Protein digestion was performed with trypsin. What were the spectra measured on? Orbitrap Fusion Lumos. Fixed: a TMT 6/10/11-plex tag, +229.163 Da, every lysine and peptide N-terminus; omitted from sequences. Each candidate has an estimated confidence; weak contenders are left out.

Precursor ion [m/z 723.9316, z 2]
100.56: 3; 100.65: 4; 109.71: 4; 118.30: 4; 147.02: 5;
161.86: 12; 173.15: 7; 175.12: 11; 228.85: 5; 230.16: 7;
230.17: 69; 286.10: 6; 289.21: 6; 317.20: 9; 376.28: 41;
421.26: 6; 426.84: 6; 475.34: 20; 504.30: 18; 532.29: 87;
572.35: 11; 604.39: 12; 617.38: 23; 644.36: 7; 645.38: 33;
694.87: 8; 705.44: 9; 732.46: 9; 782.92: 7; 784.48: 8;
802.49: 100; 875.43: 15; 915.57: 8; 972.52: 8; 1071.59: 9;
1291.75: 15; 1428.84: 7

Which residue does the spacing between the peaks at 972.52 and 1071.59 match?
The gap amounts to 99.07; the matching residue is valine (V) at residue mass 99.07.

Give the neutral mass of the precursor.
That works out to 1445.849 Da: (m/z − 1.00728) × 2.

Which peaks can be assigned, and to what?
y1 at 376.28, y2 at 475.34, y3 at 604.39, y4 at 705.44, y5 at 802.49, y6 at 915.57, b1 at 317.20, b3 at 532.29, b4 at 645.38, b7 at 972.52, b8 at 1071.59, y5-H2O at 784.48, a1 at 289.21, a3 at 504.30, a4 at 617.38, intact tag at 230.17

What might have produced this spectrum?
SSQIPTEVK [0.99]

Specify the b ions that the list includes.
b1, b3, b4, b7 and b8.

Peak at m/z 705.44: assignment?
mz=705.44; ion=y4; description=the last 4 residues (TEVK), charge 1+

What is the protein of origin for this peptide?
FUN14 domain-containing protein 2 (FUNDC2, A0A8I3Q650), residues 211 to 219.

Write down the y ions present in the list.
y1, y2, y3, y4, y5 and y6.